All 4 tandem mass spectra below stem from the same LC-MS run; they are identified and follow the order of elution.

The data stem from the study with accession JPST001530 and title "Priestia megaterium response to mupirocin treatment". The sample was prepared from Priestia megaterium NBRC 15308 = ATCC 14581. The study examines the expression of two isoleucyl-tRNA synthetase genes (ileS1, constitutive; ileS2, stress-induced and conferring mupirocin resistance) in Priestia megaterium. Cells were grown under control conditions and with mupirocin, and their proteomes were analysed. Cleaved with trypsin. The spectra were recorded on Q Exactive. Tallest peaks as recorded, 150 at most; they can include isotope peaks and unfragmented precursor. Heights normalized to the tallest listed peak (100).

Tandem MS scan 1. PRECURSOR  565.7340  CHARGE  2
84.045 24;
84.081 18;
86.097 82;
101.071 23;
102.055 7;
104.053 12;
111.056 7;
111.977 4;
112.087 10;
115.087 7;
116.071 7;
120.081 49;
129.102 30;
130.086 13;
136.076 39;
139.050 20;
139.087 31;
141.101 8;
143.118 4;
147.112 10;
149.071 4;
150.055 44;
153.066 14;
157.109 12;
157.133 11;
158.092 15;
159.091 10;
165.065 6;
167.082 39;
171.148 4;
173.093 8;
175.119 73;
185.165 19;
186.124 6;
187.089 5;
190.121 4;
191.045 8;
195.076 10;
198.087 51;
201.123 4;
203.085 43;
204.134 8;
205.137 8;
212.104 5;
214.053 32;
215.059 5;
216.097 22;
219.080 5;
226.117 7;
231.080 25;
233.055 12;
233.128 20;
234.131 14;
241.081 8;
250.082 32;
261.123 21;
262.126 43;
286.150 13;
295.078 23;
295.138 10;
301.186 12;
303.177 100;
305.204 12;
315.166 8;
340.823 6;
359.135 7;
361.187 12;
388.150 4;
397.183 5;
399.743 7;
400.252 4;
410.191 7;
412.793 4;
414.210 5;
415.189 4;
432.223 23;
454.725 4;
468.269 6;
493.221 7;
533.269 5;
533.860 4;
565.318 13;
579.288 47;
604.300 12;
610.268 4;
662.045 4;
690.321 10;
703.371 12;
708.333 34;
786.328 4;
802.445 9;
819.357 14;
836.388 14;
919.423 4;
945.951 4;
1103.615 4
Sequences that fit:
1) M[+15.9949]M[+15.9949]QEFEQR (confidence 0.99)
Elemental formula: C45H71N13O17S2
Mass error: +0.2 ppm
Intensity explained: 35%
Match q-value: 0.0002
Organism: Priestia megaterium
Order not shown by the fragments: none
Fragment annotation: 84.05 [imm(E-H2O)], 101.07 [imm(Q)], 102.06 [imm(E)], 104.05 [imm(M)], 112.09 [imm(R-NH3)], 120.08 [imm(F)], 157.11 [y1-H2O], 158.09 [y1-NH3], 175.12 [y1], 231.08 [b2-CH4SO], 286.15 [y2-NH3], 295.08 [b2], 303.18 [y2], 359.14 [b3-CH4SO], 414.21 [y3-H2O], 415.19 [y3-NH3], 432.22 [y3], 579.29 [y4], 690.32 [y5-H2O], 708.33 [y5], 819.36 [y6-NH3], 836.39 [y6], 919.42 [y7-CH4SO]

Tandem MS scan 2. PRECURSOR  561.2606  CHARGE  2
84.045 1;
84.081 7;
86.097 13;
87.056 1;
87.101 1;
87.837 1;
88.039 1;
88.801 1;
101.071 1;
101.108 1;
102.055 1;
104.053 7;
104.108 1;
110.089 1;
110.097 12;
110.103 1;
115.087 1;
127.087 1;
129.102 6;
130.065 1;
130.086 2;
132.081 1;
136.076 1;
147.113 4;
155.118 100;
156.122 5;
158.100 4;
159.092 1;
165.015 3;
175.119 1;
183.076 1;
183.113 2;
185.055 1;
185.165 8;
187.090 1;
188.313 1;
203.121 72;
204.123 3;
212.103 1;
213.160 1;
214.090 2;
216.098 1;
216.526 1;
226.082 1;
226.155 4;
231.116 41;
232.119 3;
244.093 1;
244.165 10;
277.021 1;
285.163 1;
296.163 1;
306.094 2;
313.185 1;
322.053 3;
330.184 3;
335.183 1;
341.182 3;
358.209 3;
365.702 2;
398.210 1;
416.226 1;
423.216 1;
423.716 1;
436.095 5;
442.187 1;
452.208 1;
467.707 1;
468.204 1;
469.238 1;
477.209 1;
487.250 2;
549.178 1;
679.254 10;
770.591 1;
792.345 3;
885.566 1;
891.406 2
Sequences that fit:
1) MVVETQDGDK (confidence 0.90)
Elemental formula: C45H76N12O19S
Mass error: -0.3 ppm
Intensity explained: 41%
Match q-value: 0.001
Organism: Priestia megaterium
Order not shown by the fragments: M1-V2, E4-D9
Fragment annotation: 84.05 [imm(E-H2O)], 84.08 [imm(K-NH3)], 88.04 [imm(D)], 101.07 [imm(Q)], 101.11 [imm(K)], 102.06 [imm(E)], 104.05 [imm(M)], 129.10 [y1-H2O], 130.09 [y1-NH3], 147.11 [y1], 203.12 [a2], 204.12 [a2 iso1], 231.12 [b2], 232.12 [b2 iso1], 330.18 [b3], 891.41 [y8]

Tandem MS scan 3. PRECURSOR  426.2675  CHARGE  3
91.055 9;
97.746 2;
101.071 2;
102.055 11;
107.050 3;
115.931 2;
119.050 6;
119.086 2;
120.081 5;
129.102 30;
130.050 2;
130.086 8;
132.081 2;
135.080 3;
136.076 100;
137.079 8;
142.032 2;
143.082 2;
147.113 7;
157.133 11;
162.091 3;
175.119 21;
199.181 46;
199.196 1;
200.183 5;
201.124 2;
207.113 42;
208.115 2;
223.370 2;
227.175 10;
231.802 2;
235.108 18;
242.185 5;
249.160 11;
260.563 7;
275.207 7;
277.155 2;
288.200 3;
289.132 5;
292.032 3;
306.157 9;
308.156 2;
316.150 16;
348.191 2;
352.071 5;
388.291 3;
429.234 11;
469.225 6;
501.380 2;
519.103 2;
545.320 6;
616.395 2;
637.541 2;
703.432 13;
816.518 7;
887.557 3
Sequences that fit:
1) LLYAISDLLKK (confidence 0.99)
Elemental formula: C61H105N13O16
Mass error: +0.3 ppm
Intensity explained: 71%
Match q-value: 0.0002
Organism: Priestia megaterium
Order not shown by the fragments: S6-L8
Fragment annotation: 129.10 [y1-H2O], 130.09 [y1-NH3], 136.08 [imm(Y)], 137.08 [imm(Y) iso1], 147.11 [y1], 199.18 [a2], 200.18 [a2 iso1], 201.12 [int(IS)], 207.11 [int(YA-CO)], 208.12 [int(YA-CO) iso1], 227.18 [b2], 235.11 [int(YA)], 242.19 [int(LK)], 249.16 [int(LY-CO)], 275.21 [y2], 277.16 [int(LY)], 316.15 [int(ISD)], 348.19 [int(LYA)], 388.29 [y3], 429.23 [int(ISDL)], 703.43 [y6], 816.52 [y7], 887.56 [y8]

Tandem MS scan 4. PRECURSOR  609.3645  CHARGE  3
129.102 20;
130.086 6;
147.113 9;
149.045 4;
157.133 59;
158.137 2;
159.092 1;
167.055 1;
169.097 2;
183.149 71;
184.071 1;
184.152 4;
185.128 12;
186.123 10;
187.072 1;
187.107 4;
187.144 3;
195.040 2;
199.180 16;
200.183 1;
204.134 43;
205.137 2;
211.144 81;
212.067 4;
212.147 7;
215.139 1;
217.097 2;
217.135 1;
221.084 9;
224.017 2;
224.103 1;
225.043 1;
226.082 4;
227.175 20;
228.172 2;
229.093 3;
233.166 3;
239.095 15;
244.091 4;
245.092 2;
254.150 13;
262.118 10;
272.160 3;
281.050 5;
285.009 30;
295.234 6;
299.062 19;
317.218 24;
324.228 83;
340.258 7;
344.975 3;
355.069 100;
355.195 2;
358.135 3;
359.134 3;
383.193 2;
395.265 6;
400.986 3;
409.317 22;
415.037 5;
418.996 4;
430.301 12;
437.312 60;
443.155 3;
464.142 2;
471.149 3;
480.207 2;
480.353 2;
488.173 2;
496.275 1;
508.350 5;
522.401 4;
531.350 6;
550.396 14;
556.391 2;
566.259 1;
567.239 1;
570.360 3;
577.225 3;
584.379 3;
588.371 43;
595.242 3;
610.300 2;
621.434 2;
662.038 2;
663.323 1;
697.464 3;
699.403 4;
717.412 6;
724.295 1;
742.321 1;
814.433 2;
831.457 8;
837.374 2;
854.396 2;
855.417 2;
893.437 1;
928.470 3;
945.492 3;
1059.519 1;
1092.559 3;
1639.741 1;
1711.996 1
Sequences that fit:
1) AIPIILIFNNEGTLLGK (confidence 0.99)
Elemental formula: C86H144N20O23
Mass error: +0.2 ppm
Intensity explained: 48%
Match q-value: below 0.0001
Organism: Priestia megaterium
Order not shown by the fragments: A1-I2, P3-I4
Fragment annotation: 129.10 [y1-H2O], 130.09 [y1-NH3], 147.11 [y1], 157.13 [a2], 158.14 [a2 iso1], 185.13 [b2], 186.12 [y2-H2O], 187.11 [y2-NH3], 204.13 [y2], 205.14 [y2 iso1], 254.15 [int(GTL-H2O)], 272.16 [int(GTL)], 317.22 [y3], 324.23 [int(IPI)], 340.26 [int(IIL)], 358.14 [int(NNE)], 395.27 [b4], 430.30 [y4], 437.31 [int(IPII)], 480.35 [a5], 508.35 [b5], 531.35 [y5], 550.40 [int(PIILI)], 570.36 [y6-H2O], 588.37 [y6], 621.43 [b6], 697.46 [int(PIILIF)], 699.40 [y7-H2O], 717.41 [y7], 814.43 [y8-NH3], 831.46 [y8], 928.47 [y9-NH3], 945.49 [y9], 1092.56 [y10]